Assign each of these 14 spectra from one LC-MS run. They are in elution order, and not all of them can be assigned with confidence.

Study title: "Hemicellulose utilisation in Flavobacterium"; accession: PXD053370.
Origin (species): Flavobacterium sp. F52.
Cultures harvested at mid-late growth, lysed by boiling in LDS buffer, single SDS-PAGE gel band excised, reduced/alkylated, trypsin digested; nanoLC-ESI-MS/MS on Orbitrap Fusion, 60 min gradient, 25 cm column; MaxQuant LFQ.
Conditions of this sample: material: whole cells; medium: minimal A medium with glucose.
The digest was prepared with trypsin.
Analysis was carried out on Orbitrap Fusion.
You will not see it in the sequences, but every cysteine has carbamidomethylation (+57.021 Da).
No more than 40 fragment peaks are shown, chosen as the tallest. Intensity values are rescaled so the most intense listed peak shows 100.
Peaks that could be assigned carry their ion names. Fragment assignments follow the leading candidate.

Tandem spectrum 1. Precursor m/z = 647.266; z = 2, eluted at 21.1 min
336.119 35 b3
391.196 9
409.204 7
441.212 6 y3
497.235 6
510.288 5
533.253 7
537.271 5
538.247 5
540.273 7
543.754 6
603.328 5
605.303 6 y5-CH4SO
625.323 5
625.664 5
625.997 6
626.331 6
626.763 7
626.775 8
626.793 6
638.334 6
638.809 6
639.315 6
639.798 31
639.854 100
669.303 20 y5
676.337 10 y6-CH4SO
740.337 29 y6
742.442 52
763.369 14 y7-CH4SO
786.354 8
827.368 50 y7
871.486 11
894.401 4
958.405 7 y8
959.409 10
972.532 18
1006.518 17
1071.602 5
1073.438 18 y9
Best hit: GYDMSANNM(ox)FK (confidence 99%)

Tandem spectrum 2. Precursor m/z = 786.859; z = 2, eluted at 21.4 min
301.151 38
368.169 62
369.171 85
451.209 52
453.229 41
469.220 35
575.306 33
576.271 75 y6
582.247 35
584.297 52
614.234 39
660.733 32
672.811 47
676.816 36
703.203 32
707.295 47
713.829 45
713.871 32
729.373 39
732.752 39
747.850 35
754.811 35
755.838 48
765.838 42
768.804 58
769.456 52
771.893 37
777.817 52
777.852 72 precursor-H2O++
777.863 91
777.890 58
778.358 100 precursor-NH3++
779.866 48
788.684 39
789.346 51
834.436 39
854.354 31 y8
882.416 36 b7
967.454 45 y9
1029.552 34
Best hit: FGHTYLYDGGTGER (confidence 90%)

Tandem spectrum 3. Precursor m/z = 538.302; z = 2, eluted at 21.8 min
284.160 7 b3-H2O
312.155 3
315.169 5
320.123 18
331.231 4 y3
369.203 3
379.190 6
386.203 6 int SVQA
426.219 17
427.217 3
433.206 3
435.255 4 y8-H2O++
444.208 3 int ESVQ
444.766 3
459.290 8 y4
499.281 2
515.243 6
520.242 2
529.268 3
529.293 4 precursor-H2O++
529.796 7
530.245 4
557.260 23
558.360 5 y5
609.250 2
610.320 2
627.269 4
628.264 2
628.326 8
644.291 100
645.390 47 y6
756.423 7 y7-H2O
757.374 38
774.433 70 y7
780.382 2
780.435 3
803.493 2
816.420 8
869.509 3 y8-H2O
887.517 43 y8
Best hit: STLESVQAIK (confidence 99%)
Further peaks fit a co-eluting peptide: DGFISMGHGR [z=2] - b3 = 320.123, y4 = 426.219, b4 = 433.206, b5 = 520.242, y5 = 557.260, y6 = 644.291, y7 = 757.374

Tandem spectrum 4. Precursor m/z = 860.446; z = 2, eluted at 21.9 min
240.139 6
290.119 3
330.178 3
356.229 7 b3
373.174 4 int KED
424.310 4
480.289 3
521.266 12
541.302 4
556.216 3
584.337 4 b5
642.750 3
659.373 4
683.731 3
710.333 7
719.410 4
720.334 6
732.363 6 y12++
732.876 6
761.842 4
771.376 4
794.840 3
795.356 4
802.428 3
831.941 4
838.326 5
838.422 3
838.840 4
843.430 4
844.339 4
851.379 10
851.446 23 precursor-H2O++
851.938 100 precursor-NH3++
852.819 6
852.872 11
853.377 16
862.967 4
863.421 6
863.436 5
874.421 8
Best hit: QKVLDYIEKEDSPR (confidence 60%)

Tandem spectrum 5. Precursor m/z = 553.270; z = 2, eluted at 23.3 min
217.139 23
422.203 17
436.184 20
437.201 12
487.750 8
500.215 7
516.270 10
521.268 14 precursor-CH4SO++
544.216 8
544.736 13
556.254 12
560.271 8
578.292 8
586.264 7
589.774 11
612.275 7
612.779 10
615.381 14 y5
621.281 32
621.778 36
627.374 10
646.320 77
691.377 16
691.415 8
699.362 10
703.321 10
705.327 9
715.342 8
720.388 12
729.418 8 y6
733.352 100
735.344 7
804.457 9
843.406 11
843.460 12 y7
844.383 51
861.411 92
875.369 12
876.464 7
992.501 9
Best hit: DM(ox)NNIDLVR (confidence 90%)

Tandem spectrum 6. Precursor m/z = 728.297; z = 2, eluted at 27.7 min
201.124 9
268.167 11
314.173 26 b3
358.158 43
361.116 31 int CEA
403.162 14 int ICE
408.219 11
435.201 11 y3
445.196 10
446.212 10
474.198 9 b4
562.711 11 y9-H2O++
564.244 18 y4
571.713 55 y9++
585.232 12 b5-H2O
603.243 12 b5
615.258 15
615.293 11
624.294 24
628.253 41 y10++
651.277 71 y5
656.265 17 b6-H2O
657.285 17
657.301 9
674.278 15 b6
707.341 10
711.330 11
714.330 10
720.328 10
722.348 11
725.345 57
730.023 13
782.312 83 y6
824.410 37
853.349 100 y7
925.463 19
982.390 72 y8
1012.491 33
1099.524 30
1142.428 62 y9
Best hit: EAICEAMSEEMR (confidence 99%)
Further peaks fit a co-eluting peptide: DIESSTVTSEFGGK [z=2] - b3 = 358.158, y4 = 408.219, y6 = 624.294, y7 = 725.345, y8 = 824.410, y9 = 925.463, y10 = 1012.491, y11 = 1099.524

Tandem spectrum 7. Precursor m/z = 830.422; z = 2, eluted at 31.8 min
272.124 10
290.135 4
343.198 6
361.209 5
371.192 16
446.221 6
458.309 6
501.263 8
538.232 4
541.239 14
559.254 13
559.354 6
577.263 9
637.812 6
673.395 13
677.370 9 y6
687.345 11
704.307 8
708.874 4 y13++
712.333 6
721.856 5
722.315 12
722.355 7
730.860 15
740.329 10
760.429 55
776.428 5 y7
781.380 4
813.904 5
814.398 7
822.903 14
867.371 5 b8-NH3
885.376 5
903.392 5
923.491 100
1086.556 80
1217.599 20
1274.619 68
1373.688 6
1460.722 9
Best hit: NEIEGNQVVGSLCIK (confidence 60%)

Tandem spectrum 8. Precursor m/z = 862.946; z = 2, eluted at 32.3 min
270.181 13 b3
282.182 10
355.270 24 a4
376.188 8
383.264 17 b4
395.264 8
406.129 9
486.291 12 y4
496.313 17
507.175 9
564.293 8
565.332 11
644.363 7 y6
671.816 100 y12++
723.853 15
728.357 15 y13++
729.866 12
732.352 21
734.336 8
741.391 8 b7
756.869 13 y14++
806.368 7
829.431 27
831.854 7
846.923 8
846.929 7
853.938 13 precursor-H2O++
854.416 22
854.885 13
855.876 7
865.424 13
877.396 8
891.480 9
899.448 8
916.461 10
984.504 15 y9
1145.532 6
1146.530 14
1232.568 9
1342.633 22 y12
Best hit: LVGLPTCPQDASPEIK (confidence 90%)

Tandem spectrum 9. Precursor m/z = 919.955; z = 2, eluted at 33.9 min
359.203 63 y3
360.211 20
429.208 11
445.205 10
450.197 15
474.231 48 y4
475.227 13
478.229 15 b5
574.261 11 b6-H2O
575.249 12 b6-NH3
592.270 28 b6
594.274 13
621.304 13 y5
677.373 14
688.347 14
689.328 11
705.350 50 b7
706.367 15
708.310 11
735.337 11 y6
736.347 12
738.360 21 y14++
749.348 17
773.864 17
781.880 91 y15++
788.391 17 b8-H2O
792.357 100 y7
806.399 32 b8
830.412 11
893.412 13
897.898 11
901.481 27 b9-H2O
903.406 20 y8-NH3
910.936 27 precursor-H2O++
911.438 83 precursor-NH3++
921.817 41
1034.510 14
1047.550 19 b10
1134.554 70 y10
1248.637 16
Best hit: YLSGGNITLQGNFDPSR (confidence 99%)

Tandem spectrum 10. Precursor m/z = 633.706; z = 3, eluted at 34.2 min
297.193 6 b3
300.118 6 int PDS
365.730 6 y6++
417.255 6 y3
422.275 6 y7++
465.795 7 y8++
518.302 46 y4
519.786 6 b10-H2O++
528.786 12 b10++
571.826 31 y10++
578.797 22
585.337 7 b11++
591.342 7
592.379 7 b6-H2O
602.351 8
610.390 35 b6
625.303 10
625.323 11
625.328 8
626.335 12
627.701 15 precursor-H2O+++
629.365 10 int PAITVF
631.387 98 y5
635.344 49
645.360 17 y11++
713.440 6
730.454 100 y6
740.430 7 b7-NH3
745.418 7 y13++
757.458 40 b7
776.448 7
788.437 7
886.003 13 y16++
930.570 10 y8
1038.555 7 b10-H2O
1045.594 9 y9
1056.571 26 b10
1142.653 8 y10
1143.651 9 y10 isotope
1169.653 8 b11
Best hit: KPAITVFPDSIVLTNKR (confidence 99%)

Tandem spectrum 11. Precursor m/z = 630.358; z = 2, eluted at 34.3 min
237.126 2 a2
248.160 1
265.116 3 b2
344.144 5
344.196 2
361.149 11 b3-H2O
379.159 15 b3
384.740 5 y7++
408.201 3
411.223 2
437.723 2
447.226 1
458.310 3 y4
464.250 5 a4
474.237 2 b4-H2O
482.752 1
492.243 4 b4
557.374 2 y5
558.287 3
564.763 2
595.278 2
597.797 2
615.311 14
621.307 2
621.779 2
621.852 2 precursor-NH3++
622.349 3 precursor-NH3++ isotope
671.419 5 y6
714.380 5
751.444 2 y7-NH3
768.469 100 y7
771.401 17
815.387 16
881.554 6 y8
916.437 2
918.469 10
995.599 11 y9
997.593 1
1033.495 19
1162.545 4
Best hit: YTNLPNVVALR (confidence 99%)
Further peaks fit a co-eluting peptide: VEDFGVGFYTK [z=2] - y2 = 248.160, b3 = 344.144, y3 = 411.223, y4 = 558.287, y5 = 615.311, y6 = 714.380, y7 = 771.401, y8 = 918.469, y9 = 1033.495

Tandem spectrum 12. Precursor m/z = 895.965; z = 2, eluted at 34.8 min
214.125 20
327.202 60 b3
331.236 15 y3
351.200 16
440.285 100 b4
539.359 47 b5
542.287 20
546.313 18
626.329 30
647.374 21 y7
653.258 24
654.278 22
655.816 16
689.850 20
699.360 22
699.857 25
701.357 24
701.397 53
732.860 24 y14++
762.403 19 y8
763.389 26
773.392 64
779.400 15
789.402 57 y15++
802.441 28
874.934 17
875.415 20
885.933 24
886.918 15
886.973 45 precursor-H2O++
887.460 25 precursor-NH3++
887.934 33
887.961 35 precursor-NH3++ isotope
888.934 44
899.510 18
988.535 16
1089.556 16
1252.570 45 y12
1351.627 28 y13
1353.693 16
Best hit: NVILVDDM(ox)IDTGGTLAK (confidence 90%)

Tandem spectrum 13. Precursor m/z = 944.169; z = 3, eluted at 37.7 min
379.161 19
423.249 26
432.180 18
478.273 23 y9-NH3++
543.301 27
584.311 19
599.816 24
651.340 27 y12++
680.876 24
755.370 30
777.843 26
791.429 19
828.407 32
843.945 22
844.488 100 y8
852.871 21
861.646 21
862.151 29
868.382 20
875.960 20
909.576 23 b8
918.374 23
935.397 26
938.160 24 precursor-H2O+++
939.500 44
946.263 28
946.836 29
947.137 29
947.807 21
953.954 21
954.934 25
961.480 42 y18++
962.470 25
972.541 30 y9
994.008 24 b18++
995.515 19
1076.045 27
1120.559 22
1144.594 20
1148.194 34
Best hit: LKNDVILISDTGM(ox)ISNQQPSITTGLR (confidence 60%)

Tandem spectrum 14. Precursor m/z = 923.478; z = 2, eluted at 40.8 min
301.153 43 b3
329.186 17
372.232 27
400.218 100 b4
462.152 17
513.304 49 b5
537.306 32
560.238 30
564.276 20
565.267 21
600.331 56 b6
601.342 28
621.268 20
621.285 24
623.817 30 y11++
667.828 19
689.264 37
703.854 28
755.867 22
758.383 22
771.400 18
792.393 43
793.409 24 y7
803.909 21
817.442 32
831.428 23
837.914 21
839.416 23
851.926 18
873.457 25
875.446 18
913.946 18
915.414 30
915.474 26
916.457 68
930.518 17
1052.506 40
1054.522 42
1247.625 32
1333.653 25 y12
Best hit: SVNVISPENIFIEEGAK (confidence 90%)